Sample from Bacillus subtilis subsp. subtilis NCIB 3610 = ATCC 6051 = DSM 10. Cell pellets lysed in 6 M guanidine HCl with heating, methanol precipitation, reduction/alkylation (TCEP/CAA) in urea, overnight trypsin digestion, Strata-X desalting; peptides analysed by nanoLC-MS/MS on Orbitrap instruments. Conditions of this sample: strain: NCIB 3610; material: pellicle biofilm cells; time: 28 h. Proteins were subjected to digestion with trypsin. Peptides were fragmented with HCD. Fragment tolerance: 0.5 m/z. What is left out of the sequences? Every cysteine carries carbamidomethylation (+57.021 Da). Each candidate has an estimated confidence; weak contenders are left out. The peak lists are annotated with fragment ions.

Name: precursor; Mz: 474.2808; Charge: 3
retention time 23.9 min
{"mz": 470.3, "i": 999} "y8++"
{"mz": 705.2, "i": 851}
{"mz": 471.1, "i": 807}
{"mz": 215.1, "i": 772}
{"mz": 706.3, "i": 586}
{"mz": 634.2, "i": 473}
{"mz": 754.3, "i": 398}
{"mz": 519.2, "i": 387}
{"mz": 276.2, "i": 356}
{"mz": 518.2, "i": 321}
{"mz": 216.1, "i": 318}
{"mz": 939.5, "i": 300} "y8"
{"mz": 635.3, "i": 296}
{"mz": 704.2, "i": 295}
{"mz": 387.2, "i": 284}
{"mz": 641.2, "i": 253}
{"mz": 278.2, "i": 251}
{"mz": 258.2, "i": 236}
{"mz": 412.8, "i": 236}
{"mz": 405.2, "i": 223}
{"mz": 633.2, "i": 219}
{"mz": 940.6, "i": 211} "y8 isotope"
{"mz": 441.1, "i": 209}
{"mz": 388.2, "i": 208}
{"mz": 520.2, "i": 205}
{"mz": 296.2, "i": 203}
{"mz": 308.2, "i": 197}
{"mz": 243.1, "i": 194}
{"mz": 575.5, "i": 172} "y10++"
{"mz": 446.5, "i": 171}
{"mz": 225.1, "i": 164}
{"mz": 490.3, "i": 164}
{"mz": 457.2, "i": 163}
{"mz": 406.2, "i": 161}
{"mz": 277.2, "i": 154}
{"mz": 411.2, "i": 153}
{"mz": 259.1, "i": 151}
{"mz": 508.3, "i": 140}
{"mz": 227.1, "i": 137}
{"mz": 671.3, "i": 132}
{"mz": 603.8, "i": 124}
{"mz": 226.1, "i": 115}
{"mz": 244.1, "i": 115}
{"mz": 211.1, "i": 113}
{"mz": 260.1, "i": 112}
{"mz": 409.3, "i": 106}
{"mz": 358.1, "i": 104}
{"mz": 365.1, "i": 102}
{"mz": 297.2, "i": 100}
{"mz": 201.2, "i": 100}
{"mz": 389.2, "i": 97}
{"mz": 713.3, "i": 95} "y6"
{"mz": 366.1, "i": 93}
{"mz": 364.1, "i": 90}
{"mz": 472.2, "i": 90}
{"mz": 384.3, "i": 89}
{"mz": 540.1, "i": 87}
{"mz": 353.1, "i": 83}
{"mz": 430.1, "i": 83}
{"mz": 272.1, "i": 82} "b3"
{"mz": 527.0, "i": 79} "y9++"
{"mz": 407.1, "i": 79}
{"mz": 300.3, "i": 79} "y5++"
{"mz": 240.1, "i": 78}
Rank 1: SALPIPENKPAKR (almost certain, 98%)
Modifications: none; Calculated mass: 1419.8198 Da; Precursor error: +0.5 ppm; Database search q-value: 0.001; Protein match: Plipastatin synthase subunit E (ppsE, O31827); Protein positions: 958-970; Measured neutral mass: 1419.821 Da; Order not fixed by the main ion series: S1-L3, P6-E7, K9-R13